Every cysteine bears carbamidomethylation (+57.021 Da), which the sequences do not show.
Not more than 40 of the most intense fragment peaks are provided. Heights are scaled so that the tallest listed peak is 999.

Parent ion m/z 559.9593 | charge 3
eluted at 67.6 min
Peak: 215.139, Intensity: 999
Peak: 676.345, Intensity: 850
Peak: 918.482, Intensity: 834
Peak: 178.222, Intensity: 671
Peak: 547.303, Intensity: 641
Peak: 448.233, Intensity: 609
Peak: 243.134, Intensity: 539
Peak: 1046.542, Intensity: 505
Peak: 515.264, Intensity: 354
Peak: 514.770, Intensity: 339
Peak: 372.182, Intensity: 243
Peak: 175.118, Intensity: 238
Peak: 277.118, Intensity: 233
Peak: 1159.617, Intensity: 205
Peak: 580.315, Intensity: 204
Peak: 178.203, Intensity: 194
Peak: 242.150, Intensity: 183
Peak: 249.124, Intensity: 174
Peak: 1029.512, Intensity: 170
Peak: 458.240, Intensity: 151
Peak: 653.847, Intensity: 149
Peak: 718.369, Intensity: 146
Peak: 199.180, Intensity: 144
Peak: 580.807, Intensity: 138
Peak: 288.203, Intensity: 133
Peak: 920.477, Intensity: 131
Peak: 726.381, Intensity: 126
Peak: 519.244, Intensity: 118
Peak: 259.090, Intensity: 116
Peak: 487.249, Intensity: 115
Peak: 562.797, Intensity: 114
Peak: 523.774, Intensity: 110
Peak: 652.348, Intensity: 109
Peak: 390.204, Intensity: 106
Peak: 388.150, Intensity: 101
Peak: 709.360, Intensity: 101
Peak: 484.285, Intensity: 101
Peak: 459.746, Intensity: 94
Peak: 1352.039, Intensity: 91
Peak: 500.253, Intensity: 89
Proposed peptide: LEEFLQK[+114.0429]EVCLR
Posterior probability: 99%
Chemical formula: C73H120N20O23S
Explained intensity: 77%
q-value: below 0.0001
Organism: Homo sapiens
Identified fragments: y1 at 175.118 | a2 at 215.139 | int(LQ) at 242.150 | b2 at 243.134 | int(EF-CO) at 249.124 | int(EE) at 259.090 | int(EF) at 277.118 | y2 at 288.203 | int(EFL) at 390.204 | y3 at 448.233 | y6^2 at 459.746 | int(LQK[+114.0429]) at 484.285 | y7-H2O^2 at 514.770 | y7-NH3^2 at 515.264 | b4 at 519.244 | y7^2 at 523.774 | y4 at 547.303 | y8^2 at 580.315 | y9^2 at 653.847 | y5 at 676.345 | y10-H2O^2 at 709.360 | y10^2 at 718.369 | y6 at 918.482 | y7-NH3 at 1029.512 | y7 at 1046.542 | y8 at 1159.617

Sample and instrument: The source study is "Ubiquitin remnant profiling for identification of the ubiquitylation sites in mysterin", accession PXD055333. Sampled organism(s): Homo sapiens. The peptides come from proteins digested with trypsin. Fragmentation was carried out by HCD, with Orbitrap Fusion Lumos as the instrument.